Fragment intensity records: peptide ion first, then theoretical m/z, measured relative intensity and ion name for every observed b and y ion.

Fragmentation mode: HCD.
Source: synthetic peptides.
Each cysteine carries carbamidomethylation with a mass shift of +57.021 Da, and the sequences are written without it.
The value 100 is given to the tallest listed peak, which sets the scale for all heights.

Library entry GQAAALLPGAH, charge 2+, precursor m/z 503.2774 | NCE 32
156.077 17% "y1"
186.087 37% "b2"
227.114 5% "y2"
257.124 23% "b3"
284.135 4% "y3"
328.162 4% "b4"
381.188 100% "y4"
399.199 2% "b5"
494.272 17% "y5"
512.283 1% "b6"
607.356 7% "y6"
625.367 1% "b7"
678.393 10% "y7"
749.430 7% "y8"
820.468 8% "y9"

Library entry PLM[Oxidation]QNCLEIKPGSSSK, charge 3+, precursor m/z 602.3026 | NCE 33
147.113 16% "y1"
211.144 21% "b2"
234.145 8% "y2"
281.645 5% "y6++"
321.177 3% "y3"
345.693 6% "y7++"
358.180 12% "b3"
402.235 6% "y8++"
408.209 2% "y4"
465.230 5% "y5"
486.238 7% "b4"
562.283 100% "y6"
600.281 8% "b5"
603.313 6% "y11++"
660.335 12% "y12++"
690.378 23% "y7"
724.364 11% "y13++"
760.312 12% "b6"
797.882 23% "y14++"
803.462 17% "y8"
854.424 11% "y15++"
873.396 4% "b7"
932.505 17% "y9"
1002.438 11% "b8"
1045.589 6% "y10"
1115.522 4% "b9"
1319.662 3% "y12"

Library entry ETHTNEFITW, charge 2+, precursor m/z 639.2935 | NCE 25
205.097 55% "y1"
292.127 2% "b5++"
306.145 100% "y2"
368.156 2% "b3"
419.229 2% "y3"
430.183 5% "b7++"
469.204 3% "b4"
486.725 3% "b8++"
537.249 11% "b9++"
566.297 1% "y4"
583.247 3% "b5"
712.290 14% "b6"
859.358 42% "b7"
910.430 1% "y7"
972.442 71% "b8"
1073.490 31% "b9"

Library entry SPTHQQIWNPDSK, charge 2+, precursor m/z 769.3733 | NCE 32
147.113 17% "y1"
185.092 13% "b2"
234.145 90% "y2"
286.140 4% "b3"
349.172 14% "y3"
423.199 19% "b4"
446.225 100% "y4"
551.257 23% "b5"
560.267 34% "y5"
626.807 40% "y10++"
677.331 8% "y11++"
679.316 36% "b6"
725.857 8% "y12++"
746.347 25% "y6"
792.400 47% "b7"
859.431 13% "y7"
978.479 21% "b8"
987.489 16% "y8"
1092.522 39% "b9"
1115.548 13% "y9"
1252.607 6% "y10"
1304.602 7% "b11"
1353.655 10% "y11"

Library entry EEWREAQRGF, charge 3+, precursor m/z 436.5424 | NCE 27
166.086 5% "y1"
223.108 2% "y2"
254.137 1% "y4++"
259.092 2% "b2"
289.656 1% "y5++"
379.209 10% "y3"
432.228 74% "y7++"
507.267 51% "y4"
525.267 100% "y8++"
543.260 2% "b8++"
571.771 4% "b9++"
578.305 14% "y5"
589.789 16% "y9++"
707.347 9% "y6"
801.353 1% "b6"

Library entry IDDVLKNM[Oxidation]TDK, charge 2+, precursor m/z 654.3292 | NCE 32
147.113 21% "y1"
229.118 26% "b2"
262.140 17% "y2"
344.145 100% "b3"
363.187 10% "y3"
376.684 3% "y6++"
433.226 11% "y7++"
443.214 36% "b4"
482.760 18% "y8++"
510.223 7% "y4"
540.274 51% "y9++"
556.298 7% "b5"
597.787 59% "y10++"
624.266 40% "y5"
684.393 3% "b6"
752.361 56% "y6"
798.436 5% "b7"
865.445 60% "y7"
945.471 3% "b8"
964.513 12% "y8"
1046.519 2% "b9"
1079.540 19% "y9"
1161.546 8% "b10"
1194.567 15% "y10"

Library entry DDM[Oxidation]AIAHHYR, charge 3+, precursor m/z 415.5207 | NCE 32
175.119 100% "y1"
231.061 15% "b2"
238.124 33% "y3++"
306.654 24% "y4++"
338.182 32% "y2"
342.172 28% "y5++"
378.097 10% "b3"
398.714 23% "y6++"
434.233 23% "y7++"
475.241 41% "y3"
612.300 21% "y4"
683.337 36% "y5"
796.421 7% "y6"

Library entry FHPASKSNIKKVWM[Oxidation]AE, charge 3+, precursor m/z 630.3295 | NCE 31
148.060 5% "y1"
219.098 4% "y2"
285.135 100% "b2"
366.133 3% "y3"
382.187 1% "b3"
552.212 3% "y4"
651.281 1% "y5"
718.882 4% "y12++"
754.401 3% "y13++"
762.428 3% "b13++"
779.376 4% "y6"
802.927 74% "y14++"
871.456 1% "y15++"
871.464 1% "b15++"
907.471 3% "y7"
1134.598 2% "y9"
1221.630 2% "y10"

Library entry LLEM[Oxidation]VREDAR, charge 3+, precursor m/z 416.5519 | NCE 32
175.119 8% "y1"
227.175 5% "b2"
246.156 100% "y2"
323.667 1% "y5++"
361.183 2% "y3"
373.201 3% "y6++"
446.719 4% "y7++"
490.226 3% "y4"
511.240 29% "y8++"
567.782 26% "y9++"

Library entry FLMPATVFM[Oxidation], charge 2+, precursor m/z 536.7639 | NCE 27
166.053 100% "y1"
261.160 92% "b2"
313.122 100% "y2"
412.190 26% "y3"
681.328 73% "y6"
760.406 12% "b7"
812.368 27% "y7"